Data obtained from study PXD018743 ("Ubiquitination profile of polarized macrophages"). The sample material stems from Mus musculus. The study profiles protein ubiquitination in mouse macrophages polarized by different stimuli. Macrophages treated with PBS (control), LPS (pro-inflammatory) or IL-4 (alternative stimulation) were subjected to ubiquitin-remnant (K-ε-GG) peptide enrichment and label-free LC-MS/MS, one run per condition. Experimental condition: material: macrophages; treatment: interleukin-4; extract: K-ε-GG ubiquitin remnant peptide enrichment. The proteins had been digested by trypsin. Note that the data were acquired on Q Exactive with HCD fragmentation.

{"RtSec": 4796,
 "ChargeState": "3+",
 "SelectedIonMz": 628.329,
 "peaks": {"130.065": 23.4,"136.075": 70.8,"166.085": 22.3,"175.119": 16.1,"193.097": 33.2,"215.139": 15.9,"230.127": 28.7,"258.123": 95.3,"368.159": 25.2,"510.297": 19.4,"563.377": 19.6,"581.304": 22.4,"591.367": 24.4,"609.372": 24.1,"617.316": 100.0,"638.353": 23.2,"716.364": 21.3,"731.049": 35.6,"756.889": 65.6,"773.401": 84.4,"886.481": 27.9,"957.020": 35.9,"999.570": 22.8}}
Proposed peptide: WALPQC[+57.0215]QLLGVFTGHR, 90%
Modified residues: carbamidomethylation on C6
Elemental formula: C86H131N25O21S
Calculated monoisotopic mass: 1881.9672 Da
Intensity explained: 51%
Cleavages seen: 7 of 15
Protein: Transducin beta-like protein 3 (Tbl3, Q8C4J7)
Residues: 506-521
Protein's organism: Mus musculus
Specificity: one end was not made by the enzyme
Residues the ladder does not order: W1-A2, P4-Q7, G10-V11, F12-H15
Explained peaks: 175.119: y1, 617.316: y5, 773.401: y7, 886.481: y8, 999.570: y9, 756.889: y13^2+, 258.123: b2, 230.127: a2